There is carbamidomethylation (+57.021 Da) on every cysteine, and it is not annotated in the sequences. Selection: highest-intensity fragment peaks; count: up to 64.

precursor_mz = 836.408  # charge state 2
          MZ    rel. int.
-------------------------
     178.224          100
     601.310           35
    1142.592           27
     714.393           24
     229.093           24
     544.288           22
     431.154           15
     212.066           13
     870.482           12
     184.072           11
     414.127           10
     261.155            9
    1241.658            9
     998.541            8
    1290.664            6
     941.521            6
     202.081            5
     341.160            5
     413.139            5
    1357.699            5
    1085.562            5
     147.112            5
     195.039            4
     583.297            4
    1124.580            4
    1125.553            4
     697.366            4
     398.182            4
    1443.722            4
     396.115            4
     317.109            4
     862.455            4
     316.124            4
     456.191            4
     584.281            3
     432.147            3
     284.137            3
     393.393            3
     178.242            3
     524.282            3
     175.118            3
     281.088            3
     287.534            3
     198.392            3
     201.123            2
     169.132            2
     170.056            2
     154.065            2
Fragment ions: y(1)+ at 147.112; int NS-H2O at 184.072; int NS at 202.081; b(2)-NH3+ at 212.066; b(2)+ at 229.093; y(2)+ at 261.155; int PW at 284.137; b(3)+ at 316.124; int NSD at 317.109; int GPW at 341.160; int PWN at 398.182; b(4)-H2O+ at 413.139; b(4)-NH3+ at 414.127; b(4)+ at 431.154; y(4)+ at 544.288; y(5)-NH3+ at 584.281; y(5)+ at 601.310; y(6)-NH3+ at 697.366; y(6)+ at 714.393; y(8)+ at 870.482; y(9)+ at 941.521; y(10)+ at 998.541; y(11)+ at 1085.562; y(12)-H2O+ at 1124.580; y(12)+ at 1142.592; y(13)+ at 1241.658; y(15)+ at 1443.722
Ranked matches:
* NNSDVGSGAGVLGPWNK (almost certain, 99%)
Modifications: none
Elemental formula: C71H110N22O25
Intensity explained: 63%
Bonds covered: 13 of 16
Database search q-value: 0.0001
Neutral mass: 1670.801 Da
Stretches of unproven order: G10-V11, P14-W15

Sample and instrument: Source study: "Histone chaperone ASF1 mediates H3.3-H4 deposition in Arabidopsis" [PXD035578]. The biological material was derived from Arabidopsis thaliana. The sample: strain: Col-0; method: IP-MS, 140 min gradient, Orbitrap. The peptides come from proteins digested with trypsin. These are HCD spectra.